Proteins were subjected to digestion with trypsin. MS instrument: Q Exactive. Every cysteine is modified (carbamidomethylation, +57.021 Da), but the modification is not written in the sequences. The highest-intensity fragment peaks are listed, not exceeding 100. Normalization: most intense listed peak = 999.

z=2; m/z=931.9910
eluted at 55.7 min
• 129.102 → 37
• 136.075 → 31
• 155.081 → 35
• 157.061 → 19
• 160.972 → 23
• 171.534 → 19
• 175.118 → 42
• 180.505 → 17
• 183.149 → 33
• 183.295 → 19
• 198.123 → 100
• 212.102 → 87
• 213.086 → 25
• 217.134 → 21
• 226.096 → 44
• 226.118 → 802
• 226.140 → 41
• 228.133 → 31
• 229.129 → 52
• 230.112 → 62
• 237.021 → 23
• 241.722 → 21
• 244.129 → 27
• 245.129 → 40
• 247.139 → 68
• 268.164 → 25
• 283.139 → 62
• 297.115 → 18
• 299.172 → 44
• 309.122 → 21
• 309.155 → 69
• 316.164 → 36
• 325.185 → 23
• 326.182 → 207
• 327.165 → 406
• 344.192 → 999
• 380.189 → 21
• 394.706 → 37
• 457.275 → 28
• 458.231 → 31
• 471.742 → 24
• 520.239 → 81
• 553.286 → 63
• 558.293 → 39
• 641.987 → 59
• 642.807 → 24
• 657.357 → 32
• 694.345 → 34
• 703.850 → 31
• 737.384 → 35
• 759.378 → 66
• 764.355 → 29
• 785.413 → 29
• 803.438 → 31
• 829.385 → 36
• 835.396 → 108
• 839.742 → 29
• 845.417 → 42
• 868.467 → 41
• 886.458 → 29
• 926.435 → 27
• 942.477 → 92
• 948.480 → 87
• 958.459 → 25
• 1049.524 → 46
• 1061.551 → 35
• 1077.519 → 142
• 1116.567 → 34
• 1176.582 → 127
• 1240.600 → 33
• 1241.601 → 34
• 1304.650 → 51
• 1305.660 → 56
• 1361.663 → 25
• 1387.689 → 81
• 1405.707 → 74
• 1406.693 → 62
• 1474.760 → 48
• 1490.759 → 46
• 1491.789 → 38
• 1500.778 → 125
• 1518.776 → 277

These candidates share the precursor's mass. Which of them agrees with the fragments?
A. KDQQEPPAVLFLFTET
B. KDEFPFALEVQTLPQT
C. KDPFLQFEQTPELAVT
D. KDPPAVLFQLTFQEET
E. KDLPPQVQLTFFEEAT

It's B: KDEFPFALEVQTLPQT.

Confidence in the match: probable, 90%
Peak labels: FP-28 internal = 217.134, b2-18 = 226.118, VQ internal = 228.133, y2-18 = 230.112, b2 = 244.129, FP internal = 245.129, PFA internal = 316.164, y3-18 = 327.165, b4 = 520.239, PFALE internal = 558.293, PFALEV internal = 657.357, b12-18^2+ = 694.345, b6 = 764.355, b7 = 835.396, b8 = 948.480, a9 = 1049.524, b9 = 1077.519, b10 = 1176.582, b11 = 1304.650, b11 isotope = 1305.660, b12-18 = 1387.689, b12 = 1405.707, b13-18 = 1500.778, b13 = 1518.776